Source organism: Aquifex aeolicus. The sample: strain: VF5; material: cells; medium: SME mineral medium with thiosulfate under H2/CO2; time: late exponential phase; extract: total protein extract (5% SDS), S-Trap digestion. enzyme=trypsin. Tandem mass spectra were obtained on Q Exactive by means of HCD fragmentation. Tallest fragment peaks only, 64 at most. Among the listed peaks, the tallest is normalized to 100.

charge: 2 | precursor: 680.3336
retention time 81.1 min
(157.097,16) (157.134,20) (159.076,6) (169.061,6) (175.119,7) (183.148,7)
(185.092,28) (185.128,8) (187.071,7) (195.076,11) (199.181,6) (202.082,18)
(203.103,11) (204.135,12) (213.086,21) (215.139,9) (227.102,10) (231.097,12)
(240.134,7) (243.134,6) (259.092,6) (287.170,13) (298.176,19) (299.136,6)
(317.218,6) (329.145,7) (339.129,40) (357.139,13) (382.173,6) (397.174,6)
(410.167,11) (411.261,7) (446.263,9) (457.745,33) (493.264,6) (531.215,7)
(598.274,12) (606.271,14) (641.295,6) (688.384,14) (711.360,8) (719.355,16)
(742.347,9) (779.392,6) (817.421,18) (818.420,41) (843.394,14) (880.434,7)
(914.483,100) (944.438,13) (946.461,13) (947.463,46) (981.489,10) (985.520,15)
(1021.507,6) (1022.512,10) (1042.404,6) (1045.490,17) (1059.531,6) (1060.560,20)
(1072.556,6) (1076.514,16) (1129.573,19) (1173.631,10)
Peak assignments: 204.135 [y2 +GK], 317.218 [y3 +L], 446.263 [y4 +E], 688.384 [y6 +LE], 914.483 [y8 +PE], 457.745 [y8++], 985.520 [y9 +A], 493.264 [y9++], 1072.556 [y10 +S], 1129.573 [y11 +G], 231.097 [b2 +ET], 213.086 [b2-H2O], 357.139 [b4-H2O], 203.103 [a2], 598.274 [internal PELEE], 711.360 [internal PELEEL]
Best hit: ETGSAPELEELGK, 99%
Modified residues: none
Chemical formula: C57H94N14O24
Calculated mass: 1358.6565 Da
Explained intensity: 33%
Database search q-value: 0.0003
From protein: Uncharacterized protein aq_1369 (aq_1369, O67381)
Position in protein: 205-217
Protein's organism: Aquifex aeolicus
Likely interfering peptide: SGGLTTTTAEM[+15.9949]FK [z=2] - 202.082 [b3], 641.295 [y5], 719.355 [b8], 742.347 [y6], 843.394 [y7], 944.438 [y8], 1045.490 [y9]